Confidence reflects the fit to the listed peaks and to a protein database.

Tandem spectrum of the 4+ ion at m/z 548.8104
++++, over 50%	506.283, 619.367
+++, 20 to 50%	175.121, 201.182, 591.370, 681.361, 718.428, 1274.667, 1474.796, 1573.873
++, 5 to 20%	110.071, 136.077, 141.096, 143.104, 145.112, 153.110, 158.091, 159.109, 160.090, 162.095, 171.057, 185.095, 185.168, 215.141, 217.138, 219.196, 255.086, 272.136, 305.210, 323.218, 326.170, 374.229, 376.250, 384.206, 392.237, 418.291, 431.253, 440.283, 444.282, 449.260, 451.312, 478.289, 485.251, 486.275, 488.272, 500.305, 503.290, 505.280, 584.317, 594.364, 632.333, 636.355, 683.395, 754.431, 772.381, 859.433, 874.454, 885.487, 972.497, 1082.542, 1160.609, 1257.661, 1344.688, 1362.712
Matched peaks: y1-NH3 158.091; y1 175.121; y2-NH3 272.136; cleaved tag 305.210; b1 392.237; b2-H2O 431.253; b2 449.260; a3 478.289; y4-NH3 486.275; b3-H2O 488.272; y4 503.290; b3 506.283; a4 591.370; b4 619.367; y5 632.333; y11++ 681.361; b5 718.428; y7 874.454; y9-NH3 1160.609; y10-NH3 1257.661; y10 1274.667; y11-NH3 1344.688; y12 1474.796; y13 1573.873
Interpretation: [+304.2054]-SGGIVISPFRLEELTNR
Certainty: 0.99
Modified residues: an iTRAQ 8-plex tag on the N-terminus
Formula: C90[13C]7H162N27[15N]O29
Theoretical neutral mass: 2191.2268 Da
Error: -6.5 ppm
Explained intensity: 56%
Backbone bonds with an ion: 11 of 16
Taxon: Mus musculus
Residues whose order the peaks leave open: P8-R10, L11-E12, L14-N16

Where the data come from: The sample analysed here came from Mus musculus. Recorded for this sample: material: cultured fibroblast cells; time: 24 h treatment; medium: DMEM with 10% fetal bovine serum; mixed in run: normal NIH-3T3 and Ras-transformed NIH-3T3 cells treated with vehicle (DMSO), geldanamycin, PU-H71 or pochoxime A. The digestion used trypsin. Spectra from TripleTOF 5600.